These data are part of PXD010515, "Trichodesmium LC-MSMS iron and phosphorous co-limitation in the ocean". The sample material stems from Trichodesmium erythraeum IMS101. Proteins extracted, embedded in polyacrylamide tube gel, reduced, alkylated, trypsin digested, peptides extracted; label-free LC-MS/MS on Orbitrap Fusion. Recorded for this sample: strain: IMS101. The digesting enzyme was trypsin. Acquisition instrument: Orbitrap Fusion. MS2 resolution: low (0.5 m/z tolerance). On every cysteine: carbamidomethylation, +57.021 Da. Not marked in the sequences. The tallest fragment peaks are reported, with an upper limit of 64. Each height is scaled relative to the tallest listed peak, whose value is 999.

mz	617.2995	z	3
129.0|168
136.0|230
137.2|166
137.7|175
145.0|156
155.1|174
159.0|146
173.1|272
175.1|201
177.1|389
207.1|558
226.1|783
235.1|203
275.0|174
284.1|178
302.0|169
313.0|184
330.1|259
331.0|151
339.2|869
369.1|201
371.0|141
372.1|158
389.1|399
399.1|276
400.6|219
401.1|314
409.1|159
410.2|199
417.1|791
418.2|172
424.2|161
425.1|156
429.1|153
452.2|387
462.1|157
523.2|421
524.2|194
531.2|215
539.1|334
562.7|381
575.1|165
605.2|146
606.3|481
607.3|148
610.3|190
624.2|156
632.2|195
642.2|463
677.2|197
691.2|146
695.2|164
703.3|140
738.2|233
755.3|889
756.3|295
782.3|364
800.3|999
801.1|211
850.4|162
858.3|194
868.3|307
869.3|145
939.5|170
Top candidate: AGLECCVFIPADLEAGK, 0.90
PTMs: only the fixed ones | Calculated monoisotopic mass: 1848.8750 Da | Precursor mass error: +0.9 ppm | Share of listed intensity explained: 15% | Cleavages seen: 8 of 16 | Protein: Threonine synthase (Tery_4348, Q10WN4) | Precursor neutral mass: 1848.877 Da | Residues the ladder does not order: A1-G2, L3-E4, V7-I9, D12-E14, A15-K17
Explained peaks: [(129.0, "b2"), (275.0, "y3"), (371.0, "b4"), (401.1, "y8(2+)"), (531.2, "b5"), (632.2, "y6"), (691.2, "b6"), (703.3, "y7"), (800.3, "y8"), (801.1, "y8 isotope")]